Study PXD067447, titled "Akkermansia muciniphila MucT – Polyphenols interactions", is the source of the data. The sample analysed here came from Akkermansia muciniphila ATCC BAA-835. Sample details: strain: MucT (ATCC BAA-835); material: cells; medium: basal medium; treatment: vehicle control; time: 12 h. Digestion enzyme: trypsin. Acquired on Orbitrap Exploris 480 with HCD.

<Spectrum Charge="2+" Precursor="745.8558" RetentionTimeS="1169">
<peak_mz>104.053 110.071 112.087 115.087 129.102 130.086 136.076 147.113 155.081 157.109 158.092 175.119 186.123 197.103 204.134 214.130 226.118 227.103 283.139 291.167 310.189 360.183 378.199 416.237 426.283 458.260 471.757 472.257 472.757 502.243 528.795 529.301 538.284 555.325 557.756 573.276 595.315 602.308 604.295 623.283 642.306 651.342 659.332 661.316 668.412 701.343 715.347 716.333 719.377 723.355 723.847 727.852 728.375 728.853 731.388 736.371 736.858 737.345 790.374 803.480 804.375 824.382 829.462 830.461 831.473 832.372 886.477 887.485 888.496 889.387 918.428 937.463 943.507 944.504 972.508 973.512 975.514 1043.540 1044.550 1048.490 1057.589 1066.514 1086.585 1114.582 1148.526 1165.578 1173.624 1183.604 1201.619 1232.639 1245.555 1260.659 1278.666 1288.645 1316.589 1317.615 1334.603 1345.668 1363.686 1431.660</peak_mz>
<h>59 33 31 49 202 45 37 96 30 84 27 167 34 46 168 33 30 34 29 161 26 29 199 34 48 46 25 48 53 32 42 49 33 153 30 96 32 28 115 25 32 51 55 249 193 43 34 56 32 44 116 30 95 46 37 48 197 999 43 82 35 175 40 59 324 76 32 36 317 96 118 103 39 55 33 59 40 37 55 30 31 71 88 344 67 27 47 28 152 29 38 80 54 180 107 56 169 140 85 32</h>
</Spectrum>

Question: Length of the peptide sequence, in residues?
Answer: The peptide is 12 residues long.

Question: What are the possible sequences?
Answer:
* RWTEQMGPQMAR | 99%

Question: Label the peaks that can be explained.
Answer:
* 104.05 = imm. M
* 112.09 = imm. R-NH3
* 157.11 = y1-H2O
* 158.09 = y1-NH3
* 175.12 = y1
* 283.14 = int(GPQ)
* 416.24 = a3
* 557.76 = b9(2+)
* 573.28 = b4
* 602.31 = y5
* 623.28 = b10(2+)
* 642.31 = y6-NH3
* 659.33 = y6
* 701.34 = b5
* 736.86 = p-H2O(2+)
* 737.35 = p-NH3(2+)
* 790.37 = y7
* 832.37 = b6
* 889.39 = b7
* 918.43 = y8
* 1148.53 = y10
* 1245.56 = b10
* 1316.59 = b11
* 1334.60 = y11
Apparently also in the isolation window: GRIVEIYGPESSGK/2 at m/z 746.40, with y1 147.11, y2 204.13, b2 214.13, y3 291.17, y4 378.20, b4 426.28, b5 555.33, y6 604.30, y7 661.32, b6 668.41, y8 824.38, b7 831.47, b8 888.50, y9 937.46, y10 1066.51, y11 1165.58, b11 1201.62, y12 1278.67